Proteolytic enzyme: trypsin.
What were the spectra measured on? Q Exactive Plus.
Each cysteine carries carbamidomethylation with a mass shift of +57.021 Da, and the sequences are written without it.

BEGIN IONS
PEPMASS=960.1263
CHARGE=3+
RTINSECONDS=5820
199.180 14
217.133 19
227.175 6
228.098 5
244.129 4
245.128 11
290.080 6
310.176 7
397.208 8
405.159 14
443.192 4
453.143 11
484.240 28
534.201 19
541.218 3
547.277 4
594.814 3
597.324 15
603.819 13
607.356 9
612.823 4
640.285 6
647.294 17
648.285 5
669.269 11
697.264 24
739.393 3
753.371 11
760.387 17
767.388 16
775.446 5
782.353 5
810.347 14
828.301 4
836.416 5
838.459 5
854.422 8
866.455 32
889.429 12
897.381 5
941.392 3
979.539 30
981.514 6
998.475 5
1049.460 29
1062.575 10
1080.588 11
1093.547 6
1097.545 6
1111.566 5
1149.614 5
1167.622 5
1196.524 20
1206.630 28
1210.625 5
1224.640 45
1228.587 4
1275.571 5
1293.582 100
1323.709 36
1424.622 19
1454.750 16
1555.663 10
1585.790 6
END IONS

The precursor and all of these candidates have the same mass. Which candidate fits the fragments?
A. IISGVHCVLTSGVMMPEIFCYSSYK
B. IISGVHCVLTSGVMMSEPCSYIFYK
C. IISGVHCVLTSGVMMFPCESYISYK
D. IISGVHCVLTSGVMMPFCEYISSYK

Candidate D, IISGVHCVLTSGVMMPFCEYISSYK.

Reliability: very strong, 99%
What each peak is:
m/z 199.180: a2
m/z 217.133: int. PF-CO
m/z 227.175: b2
m/z 244.129: int. SGV
m/z 245.128: int. PF
m/z 290.080: int. CE
m/z 310.176: y2
m/z 397.208: y3
m/z 405.159: int. PFC
m/z 453.143: int. CEY
m/z 484.240: y4
m/z 534.201: int. PFCE
m/z 597.324: y5
m/z 603.819: b12-H2O++
m/z 607.356: b6
m/z 612.823: b12++
m/z 647.294: y10++
m/z 697.264: int. PFCEY
m/z 739.393: a7
m/z 760.387: y6
m/z 767.388: b7
m/z 810.347: int. PFCEYI
m/z 838.459: a8
m/z 866.455: b8
m/z 889.429: y7
m/z 979.539: b9
m/z 1049.460: y8
m/z 1062.575: b10-H2O
m/z 1080.588: b10
m/z 1149.614: b11-H2O
m/z 1167.622: b11
m/z 1196.524: y9
m/z 1206.630: b12-H2O
m/z 1224.640: b12
m/z 1275.571: y10-H2O
m/z 1293.582: y10
m/z 1323.709: b13
m/z 1424.622: y11
m/z 1454.750: b14
m/z 1555.663: y12
m/z 1585.790: b15